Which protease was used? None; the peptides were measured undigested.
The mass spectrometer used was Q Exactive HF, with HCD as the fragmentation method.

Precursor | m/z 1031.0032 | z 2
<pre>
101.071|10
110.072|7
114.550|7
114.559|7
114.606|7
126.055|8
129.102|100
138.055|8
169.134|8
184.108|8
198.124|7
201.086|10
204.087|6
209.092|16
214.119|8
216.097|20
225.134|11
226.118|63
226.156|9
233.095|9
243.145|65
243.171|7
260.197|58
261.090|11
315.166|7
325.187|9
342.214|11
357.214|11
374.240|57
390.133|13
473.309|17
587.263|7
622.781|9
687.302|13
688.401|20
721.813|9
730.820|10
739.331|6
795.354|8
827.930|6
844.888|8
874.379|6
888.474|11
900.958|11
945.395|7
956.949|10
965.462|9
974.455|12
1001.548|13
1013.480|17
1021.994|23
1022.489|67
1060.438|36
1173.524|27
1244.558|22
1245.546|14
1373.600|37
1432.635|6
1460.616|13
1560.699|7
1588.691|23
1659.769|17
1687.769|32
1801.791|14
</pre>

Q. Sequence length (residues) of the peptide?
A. The peptide has 18 residues.

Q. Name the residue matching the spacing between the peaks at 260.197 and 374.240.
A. It works out to 114.043, which fits asparagine (N) (residue mass 114.043).

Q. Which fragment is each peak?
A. 260.197 = y2 +KL | 374.240 = y3 +N | 473.309 = y4 +V | 688.401 = y6 +SQ | 888.474 = y8 +AE | 900.958 = y16²⁺ | 261.090 = b2 +ME | 390.133 = b3 +E | 874.379 = b7 | 1060.438 = b9 +AD | 1173.524 = b10 +I | 587.263 = b10²⁺ | 1244.558 = b11 +A | 622.781 = b11²⁺ | 1373.600 = b12 +E | 687.302 = b12²⁺ | 1460.616 = b13 +S | 730.820 = b13²⁺ | 1588.691 = b14 +Q | 1687.769 = b15 +V | 1801.791 = b16 +N | 965.462 = b17²⁺ +K | 243.171 = y2-NH3 | 357.214 = y3-NH3 | 827.930 = y15-NH3²⁺ | 721.813 = b13-H2O²⁺ | 956.949 = b17-NH3²⁺ | 233.095 = a2 | 1432.635 = a13 | 1560.699 = a14 | 1659.769 = a15 | 1021.994 = precursor-H2O²⁺ | 1022.489 = precursor-NH3²⁺ | 201.086 = internal EA | 214.119 = internal VN | 216.097 = internal SQ | 243.145 = internal NK | 315.166 = internal SQV | 342.214 = internal VNK | 101.071 = immonium Q

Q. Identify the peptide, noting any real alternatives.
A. MEEAQERADIAESQVNKL, probability 99%

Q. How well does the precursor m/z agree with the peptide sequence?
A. From the calculated m/z, 1030.9995, an error of +3.6 ppm follows.